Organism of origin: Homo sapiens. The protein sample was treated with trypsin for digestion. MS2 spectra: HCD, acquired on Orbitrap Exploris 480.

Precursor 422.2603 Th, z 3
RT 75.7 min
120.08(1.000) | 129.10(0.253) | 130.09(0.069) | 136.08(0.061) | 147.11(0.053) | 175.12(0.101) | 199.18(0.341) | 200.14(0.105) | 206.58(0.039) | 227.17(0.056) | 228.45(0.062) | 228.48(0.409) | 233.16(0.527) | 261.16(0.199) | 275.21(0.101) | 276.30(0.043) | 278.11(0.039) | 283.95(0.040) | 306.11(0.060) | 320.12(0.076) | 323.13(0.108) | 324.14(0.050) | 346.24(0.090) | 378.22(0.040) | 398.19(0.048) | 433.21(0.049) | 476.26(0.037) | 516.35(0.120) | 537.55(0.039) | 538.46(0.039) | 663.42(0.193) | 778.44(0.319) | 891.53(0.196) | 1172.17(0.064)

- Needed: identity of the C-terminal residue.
  Lysine, i.e. K.

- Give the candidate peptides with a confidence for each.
  LFLIDFGLAKK [0.99]

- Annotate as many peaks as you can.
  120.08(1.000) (F immonium) | 129.10(0.253) (y1-H2O) | 130.09(0.069) (y1-NH3) | 136.08(0.061) (unassigned) | 147.11(0.053) (y1) | 175.12(0.101) (unassigned) | 199.18(0.341) (int. LI-CO) | 200.14(0.105) (int. AK) | 206.58(0.039) (unassigned) | 227.17(0.056) (int. LI) | 228.45(0.062) (unassigned) | 228.48(0.409) (unassigned) | 233.16(0.527) (a2) | 261.16(0.199) (b2) | 275.21(0.101) (y2) | 276.30(0.043) (unassigned) | 278.11(0.039) (unassigned) | 283.95(0.040) (unassigned) | 306.11(0.060) (unassigned) | 320.12(0.076) (int. DFG) | 323.13(0.108) (unassigned) | 324.14(0.050) (unassigned) | 346.24(0.090) (y3) | 378.22(0.040) (unassigned) | 398.19(0.048) (unassigned) | 433.21(0.049) (int. IDFG) | 476.26(0.037) (unassigned) | 516.35(0.120) (y5) | 537.55(0.039) (unassigned) | 538.46(0.039) (unassigned) | 663.42(0.193) (y6) | 778.44(0.319) (y7) | 891.53(0.196) (y8) | 1172.17(0.064) (unassigned)

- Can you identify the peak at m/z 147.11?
  Peak m/z 147.11 -> y1: the last residue (K), charge 1+.

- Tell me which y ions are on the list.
  y1, y2, y3, y5, y6, y7 and y8.

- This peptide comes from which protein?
  Casein kinase I isoform alpha-like (CSNK1A1L, Q8N752), residues 153 to 163 (other genes whose proteins hold it: 1).